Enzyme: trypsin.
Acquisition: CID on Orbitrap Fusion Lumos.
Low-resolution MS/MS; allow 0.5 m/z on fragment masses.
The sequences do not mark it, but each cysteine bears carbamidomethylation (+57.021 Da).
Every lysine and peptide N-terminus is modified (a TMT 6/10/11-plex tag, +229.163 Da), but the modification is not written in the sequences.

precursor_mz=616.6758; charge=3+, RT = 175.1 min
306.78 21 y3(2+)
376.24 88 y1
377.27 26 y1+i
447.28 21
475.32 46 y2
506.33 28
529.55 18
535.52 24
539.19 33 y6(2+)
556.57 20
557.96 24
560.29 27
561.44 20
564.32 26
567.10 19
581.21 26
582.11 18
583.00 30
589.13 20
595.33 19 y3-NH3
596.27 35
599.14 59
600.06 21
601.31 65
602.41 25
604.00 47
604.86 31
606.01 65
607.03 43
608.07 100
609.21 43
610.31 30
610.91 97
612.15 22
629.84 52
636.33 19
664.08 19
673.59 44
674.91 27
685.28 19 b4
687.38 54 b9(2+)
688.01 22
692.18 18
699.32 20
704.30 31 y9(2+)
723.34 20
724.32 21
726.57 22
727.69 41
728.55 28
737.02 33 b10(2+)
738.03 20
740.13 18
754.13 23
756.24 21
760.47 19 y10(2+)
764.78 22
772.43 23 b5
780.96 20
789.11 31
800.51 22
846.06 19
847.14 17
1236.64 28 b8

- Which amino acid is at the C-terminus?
  That is lysine (K).

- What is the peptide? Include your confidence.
  VLWGSWYDHVK (confident)

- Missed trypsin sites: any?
  No site was missed.

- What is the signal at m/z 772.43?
  m/z: 772.43 | Ion: b5 | Description: the first 5 residues (VLWGS), charge 1+

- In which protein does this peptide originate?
  Sulfotransferase 1C1 (Sult1c1, P50237), residues 176 to 186 (other genes whose proteins hold it: 1).

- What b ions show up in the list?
  b4, b5, b8, b9 and b10.